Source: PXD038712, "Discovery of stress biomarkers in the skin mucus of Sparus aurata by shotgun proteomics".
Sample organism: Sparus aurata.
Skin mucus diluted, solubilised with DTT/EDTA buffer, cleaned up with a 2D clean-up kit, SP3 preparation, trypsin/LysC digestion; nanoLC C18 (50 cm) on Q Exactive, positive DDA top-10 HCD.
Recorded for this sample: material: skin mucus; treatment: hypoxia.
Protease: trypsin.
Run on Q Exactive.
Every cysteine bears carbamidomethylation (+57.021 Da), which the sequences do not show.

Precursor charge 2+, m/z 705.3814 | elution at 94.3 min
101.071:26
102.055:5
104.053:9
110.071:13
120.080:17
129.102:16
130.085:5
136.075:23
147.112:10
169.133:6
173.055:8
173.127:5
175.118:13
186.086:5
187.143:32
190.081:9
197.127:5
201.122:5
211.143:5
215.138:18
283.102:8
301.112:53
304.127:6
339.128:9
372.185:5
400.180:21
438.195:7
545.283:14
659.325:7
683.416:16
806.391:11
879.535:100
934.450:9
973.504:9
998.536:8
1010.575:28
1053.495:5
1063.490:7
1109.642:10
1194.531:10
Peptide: DGQVMPVPNVVVR
Probability: 99%
Modifications: none
Chemical formula: C61H104N18O18S
Mass error: -1.0 ppm
Explained intensity: 54%
Cleavages seen: 6 of 12
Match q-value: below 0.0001
From protein: Regulator of chromosome condensation 2 (RCC2, A0A671VEK8)
Location: 303-315
Precursor neutral mass: 1408.748 Da
Order not shown by the fragments: D1-G2, P6-V7, P8-V12
Matched peaks:
101.071:26 = imm(Q)
102.055:5 = ?
104.053:9 = imm(M)
110.071:13 = ?
120.080:17 = ?
129.102:16 = ?
130.085:5 = ?
136.075:23 = ?
147.112:10 = ?
169.133:6 = int. PV-CO
173.055:8 = b2
173.127:5 = ?
175.118:13 = y1
186.086:5 = int. GQ
187.143:32 = ?
190.081:9 = ?
197.127:5 = int. PV
201.122:5 = ?
211.143:5 = ?
215.138:18 = ?
283.102:8 = b3-H2O
301.112:53 = b3
304.127:6 = ?
339.128:9 = ?
372.185:5 = a4
400.180:21 = b4
438.195:7 = ?
545.283:14 = ?
659.325:7 = ?
683.416:16 = y6
806.391:11 = ?
879.535:100 = y8
934.450:9 = ?
973.504:9 = ?
998.536:8 = ?
1010.575:28 = y9
1053.495:5 = ?
1063.490:7 = ?
1109.642:10 = y10
1194.531:10 = ?
Looks chimeric with: TIMEQFNPCLR/2 at m/z 704.84, with 215.138 is b2; 545.283 is y4; 659.325 is y5; 806.391 is y6; 934.450 is y7; 1063.490 is y8; 1194.531 is y9